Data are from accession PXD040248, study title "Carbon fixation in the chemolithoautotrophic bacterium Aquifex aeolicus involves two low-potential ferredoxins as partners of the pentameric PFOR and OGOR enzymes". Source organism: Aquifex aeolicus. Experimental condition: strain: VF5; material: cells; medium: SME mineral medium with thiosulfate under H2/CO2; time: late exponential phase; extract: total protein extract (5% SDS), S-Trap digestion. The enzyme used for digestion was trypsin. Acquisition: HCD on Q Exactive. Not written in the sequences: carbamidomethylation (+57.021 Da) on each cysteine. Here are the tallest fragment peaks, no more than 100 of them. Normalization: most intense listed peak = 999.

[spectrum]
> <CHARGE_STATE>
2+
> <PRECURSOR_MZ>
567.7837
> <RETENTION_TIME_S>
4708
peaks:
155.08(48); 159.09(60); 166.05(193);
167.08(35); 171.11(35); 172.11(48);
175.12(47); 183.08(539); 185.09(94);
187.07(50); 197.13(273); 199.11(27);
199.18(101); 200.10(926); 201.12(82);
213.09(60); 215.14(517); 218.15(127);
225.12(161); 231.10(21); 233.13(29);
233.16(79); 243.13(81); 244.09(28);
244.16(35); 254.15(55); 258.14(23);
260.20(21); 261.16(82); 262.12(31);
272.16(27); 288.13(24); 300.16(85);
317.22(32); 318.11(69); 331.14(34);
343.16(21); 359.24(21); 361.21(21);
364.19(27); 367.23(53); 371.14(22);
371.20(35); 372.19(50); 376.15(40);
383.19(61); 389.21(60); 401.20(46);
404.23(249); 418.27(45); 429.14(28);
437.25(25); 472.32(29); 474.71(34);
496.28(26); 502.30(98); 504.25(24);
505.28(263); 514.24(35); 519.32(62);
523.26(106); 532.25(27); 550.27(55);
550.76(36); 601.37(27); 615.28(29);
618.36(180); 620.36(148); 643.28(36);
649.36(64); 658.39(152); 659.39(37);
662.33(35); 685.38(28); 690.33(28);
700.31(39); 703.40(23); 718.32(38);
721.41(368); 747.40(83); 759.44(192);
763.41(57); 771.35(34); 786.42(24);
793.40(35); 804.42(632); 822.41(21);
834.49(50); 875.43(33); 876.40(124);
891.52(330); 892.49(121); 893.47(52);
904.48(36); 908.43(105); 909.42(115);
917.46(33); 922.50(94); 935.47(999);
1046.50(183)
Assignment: AQMGEITWAK (confidence 0.99)
Formula: C50H79N13O15S
Explained intensity: 57%
Cleavages seen: 7 of 9
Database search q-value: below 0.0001
Organism: Aquifex aeolicus
Precursor neutral mass: 1133.553 Da
Stretches of unproven order: A1-Q2, A9-K10
Fragment assignments:
mz,ion
218.15,y2+
404.23,y3+
505.28,y4+
618.36,y5+
747.40,y6+
804.42,y7+
935.47,y8+
200.10,b2+
331.14,b3+
201.12,y2-NH3+
786.42,y7-H2O+
917.46,y8-H2O+
1046.50,y9-NH3+
523.26,y9-H2O++
183.08,b2-NH3+
371.14,b4-NH3+
172.11,a2+
187.07,internal-GE
197.13,internal-IT-H2O
215.14,internal-IT
225.12,internal-EI-H2O
243.13,internal-EI
288.13,internal-TW
300.16,internal-GEI
318.11,internal-MGE
401.20,internal-GEIT
159.09,immonium W